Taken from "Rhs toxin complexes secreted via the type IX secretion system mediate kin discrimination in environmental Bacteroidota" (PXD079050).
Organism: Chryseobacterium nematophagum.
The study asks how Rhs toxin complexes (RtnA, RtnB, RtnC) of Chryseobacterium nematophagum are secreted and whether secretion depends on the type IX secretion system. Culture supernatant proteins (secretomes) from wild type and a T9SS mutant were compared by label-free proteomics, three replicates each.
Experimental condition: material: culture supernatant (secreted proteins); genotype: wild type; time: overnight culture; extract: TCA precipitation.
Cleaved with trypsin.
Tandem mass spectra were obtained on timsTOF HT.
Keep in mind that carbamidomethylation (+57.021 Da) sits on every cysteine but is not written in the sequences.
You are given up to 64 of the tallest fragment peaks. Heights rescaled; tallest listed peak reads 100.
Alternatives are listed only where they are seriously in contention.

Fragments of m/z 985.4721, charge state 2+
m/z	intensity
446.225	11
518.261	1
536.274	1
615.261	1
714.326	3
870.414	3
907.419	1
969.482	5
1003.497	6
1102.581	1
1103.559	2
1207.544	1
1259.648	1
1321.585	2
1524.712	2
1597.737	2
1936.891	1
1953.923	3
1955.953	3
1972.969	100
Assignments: 446.225 [y4]; 1321.585 [y11]; 1597.737 [y13]; 1524.712 [b13]; 907.419 [y8]; 518.261 [b5-H2O]; 1207.544 [y10]; 536.274 [b5]
Possible sequences:
#1 ATSIYLNNWM[Oxidation]SNIPDSK, very likely
Modifications: oxidation on M10
Chemical formula: C86H132N22O29S
Error: +2.3 ppm
Intensity explained: 14%
Bonds covered: 6 of 16
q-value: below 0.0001
Measured neutral mass: 1968.930 Da